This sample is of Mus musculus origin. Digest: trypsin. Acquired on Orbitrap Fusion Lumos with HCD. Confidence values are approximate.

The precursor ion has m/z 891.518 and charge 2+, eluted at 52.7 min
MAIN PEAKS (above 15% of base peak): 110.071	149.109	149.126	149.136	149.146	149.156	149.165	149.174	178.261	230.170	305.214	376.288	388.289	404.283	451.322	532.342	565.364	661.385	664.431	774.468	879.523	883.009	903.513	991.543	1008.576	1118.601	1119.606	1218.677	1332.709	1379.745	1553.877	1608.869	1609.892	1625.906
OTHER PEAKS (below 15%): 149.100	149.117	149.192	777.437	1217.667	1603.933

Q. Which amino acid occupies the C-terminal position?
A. Lysine, K.

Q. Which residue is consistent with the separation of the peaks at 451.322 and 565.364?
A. It works out to 114.042, which fits asparagine (N) (residue mass 114.043).

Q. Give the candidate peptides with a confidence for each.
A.
1. (+304.21)-VQELESQVNK(+304.21): almost certain, 99%

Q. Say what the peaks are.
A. 451.322 (y1), 565.364 (y2), 664.431 (y3), 879.523 (y5), 404.283 (b1), 532.342 (b2), 661.385 (b3), 774.468 (b4), 903.513 (b5), 1118.601 (b7), 1217.667 (b8), 991.543 (y6-17), 376.288 (a1), 883.009 (precursor-17^2+), 305.214 (cleaved tag), 1218.677 (b8 isotope)

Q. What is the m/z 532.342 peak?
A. At m/z 532.342: b2, corresponding to the first 2 residues (VQ), charge 1+.

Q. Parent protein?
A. Fibroleukin (Fgl2, P12804), residues 123 to 132.

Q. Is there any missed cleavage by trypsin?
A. Zero.